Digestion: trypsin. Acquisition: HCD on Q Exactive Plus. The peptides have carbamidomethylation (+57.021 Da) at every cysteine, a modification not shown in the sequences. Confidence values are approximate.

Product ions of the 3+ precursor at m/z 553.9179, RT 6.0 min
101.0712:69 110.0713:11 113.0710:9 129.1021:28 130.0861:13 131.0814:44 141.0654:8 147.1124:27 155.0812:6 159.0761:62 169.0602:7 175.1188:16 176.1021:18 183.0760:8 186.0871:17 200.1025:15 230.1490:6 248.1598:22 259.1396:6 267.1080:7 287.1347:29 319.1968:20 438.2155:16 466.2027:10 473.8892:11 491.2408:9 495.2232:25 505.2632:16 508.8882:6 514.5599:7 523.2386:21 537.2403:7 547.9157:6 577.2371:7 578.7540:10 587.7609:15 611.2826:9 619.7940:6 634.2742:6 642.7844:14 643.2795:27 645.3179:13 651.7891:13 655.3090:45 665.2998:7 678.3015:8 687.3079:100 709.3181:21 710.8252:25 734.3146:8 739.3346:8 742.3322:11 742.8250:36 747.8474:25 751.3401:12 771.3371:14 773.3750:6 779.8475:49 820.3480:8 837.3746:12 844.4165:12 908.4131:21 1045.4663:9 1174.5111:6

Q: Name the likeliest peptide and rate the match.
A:
  TGQAQEHAQGM[Oxidation]GEATK (confidence 0.99)

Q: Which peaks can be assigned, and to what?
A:
Imm-Q 101.07
Imm-H 110.07
y1-H2O 129.10
y1-NH3 130.09
a2 131.08
b2-H2O 141.07
y1 147.11
b2 159.08
int GQ 186.09
int QA 200.10
y2-H2O 230.15
y2 248.16
a3 259.14
int EH 267.11
b3 287.13
y3 319.20
int AQEH 466.20
y10-CH4SO^2 491.24
y5 505.26
y10^2 523.24
prec-H2O^3 547.92
y11-H2O^2 578.75
y11^2 587.76
y12-CH4SO^2 619.79
y12-H2O^2 642.78
y12-NH3^2 643.28
y7-CH4SO 645.32
y12^2 651.79
y13-CH4SO^2 655.31
y13-H2O^2 678.30
y13^2 687.31
y7 709.32
b7-H2O 734.31
y14-H2O^2 742.33
y14-NH3^2 742.83
y15-CH4SO^2 747.85
y14^2 751.34
y15-NH3^2 771.34
y8-CH4SO 773.38
y15^2 779.85
y8-NH3 820.35
y8 837.37
y9-CH4SO 844.42
y9 908.41
y10 1045.47
y11 1174.51